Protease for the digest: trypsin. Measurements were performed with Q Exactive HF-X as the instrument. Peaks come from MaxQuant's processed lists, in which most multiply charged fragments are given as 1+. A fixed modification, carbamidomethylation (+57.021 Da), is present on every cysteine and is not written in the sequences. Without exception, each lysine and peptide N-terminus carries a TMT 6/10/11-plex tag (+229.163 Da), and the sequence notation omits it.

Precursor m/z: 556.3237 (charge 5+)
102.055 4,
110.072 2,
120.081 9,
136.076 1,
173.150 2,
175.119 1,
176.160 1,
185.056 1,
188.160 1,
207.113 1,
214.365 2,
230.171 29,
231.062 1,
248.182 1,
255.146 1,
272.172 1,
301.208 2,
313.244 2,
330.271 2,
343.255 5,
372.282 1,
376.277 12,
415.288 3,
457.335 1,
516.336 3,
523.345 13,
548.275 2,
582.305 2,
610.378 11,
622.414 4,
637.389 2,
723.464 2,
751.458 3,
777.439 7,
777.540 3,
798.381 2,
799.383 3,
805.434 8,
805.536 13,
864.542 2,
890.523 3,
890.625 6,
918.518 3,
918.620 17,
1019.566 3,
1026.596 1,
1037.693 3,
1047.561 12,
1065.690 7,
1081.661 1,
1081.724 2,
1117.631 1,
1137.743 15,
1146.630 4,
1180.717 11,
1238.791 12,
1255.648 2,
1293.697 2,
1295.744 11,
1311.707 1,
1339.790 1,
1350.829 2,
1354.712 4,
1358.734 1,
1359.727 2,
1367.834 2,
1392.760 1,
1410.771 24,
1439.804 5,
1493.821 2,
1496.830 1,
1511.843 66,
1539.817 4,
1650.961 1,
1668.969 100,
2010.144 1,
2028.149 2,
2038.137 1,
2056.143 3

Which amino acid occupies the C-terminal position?
Lysine, i.e. K.

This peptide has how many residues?
Residues: 16.

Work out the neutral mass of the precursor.
Subtract 1.00728 from the m/z and multiply the result by 5: 2776.582 Da.

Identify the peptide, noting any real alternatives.
AFKLFDDDETGKISFK
Probability correct: 99%

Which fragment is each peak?
y(1) 376.28 | y(2) 523.35 | y(3) 610.38 | y(4) 723.46 | y(6) 1137.74 | y(7) 1238.79 | y(8) 1367.83 | b(1) 301.21 | b(3) 805.54 | b(4) 918.62 | b(5) 1065.69 | b(6) 1180.72 | b(7) 1295.74 | b(8) 1410.77 | b(9) 1539.82 | b(8)-18 1392.76 | b(12)-17^2 1019.57 | a(3) 777.54 | a(4) 890.63 | a(5) 1037.69 | int(TGK) 516.34 | imm. E 102.06 | imm. F 120.08 | cleaved tag 230.17

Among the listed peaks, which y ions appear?
y1, y2, y3, y4, y6, y7 and y8.

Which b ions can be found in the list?
b1, b3, b4, b5, b6, b7, b8 and b9.

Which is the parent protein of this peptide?
Centrin-2 (CETN2, P41208), residues 109 to 124.

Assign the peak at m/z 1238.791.
The ion y(7) gives the peak at m/z 1238.791; it corresponds to the last 7 residues (TGKISFK), charge 1+.